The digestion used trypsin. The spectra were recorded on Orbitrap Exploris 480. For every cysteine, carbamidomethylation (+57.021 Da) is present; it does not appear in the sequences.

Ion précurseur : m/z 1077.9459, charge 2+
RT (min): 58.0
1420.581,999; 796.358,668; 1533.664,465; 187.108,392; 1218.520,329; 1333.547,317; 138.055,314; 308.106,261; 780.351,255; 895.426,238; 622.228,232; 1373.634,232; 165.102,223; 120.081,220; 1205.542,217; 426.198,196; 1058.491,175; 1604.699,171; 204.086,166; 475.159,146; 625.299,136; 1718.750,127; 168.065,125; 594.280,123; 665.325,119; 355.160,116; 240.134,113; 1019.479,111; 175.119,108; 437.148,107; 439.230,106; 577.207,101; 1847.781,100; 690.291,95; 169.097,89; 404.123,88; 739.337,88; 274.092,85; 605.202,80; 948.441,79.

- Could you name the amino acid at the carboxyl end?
  R (arginine).

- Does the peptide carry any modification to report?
  The answer is no.

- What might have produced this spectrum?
  #1 FCENALSDCYVGNGETYR	very strong, 99%

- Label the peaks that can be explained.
  y1 (175.119); y3 (439.230); y5 (625.299); y6 (739.337); y7 (796.358); y8 (895.426); y9 (1058.491); y10 (1218.520); y11 (1333.547); y12 (1420.581); y13 (1533.664); y14 (1604.699); y15 (1718.750); y16 (1847.781); b2 (308.106); b3 (437.148); b5 (622.228); b5-NH3 (605.202); int CEN (404.123); int CENA (475.159); imm F (120.081)

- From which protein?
  trypsin (A0A8C4DH66), residues 169 to 186 (other genes whose proteins hold it: 2).

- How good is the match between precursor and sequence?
  Expected m/z 1077.9464; deviation -0.5 ppm.

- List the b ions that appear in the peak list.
  b2, b3 and b5.

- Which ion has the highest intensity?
  At m/z 1420.581: y12, corresponding to the last 12 residues (SDCYVGNGETYR), charge 1+.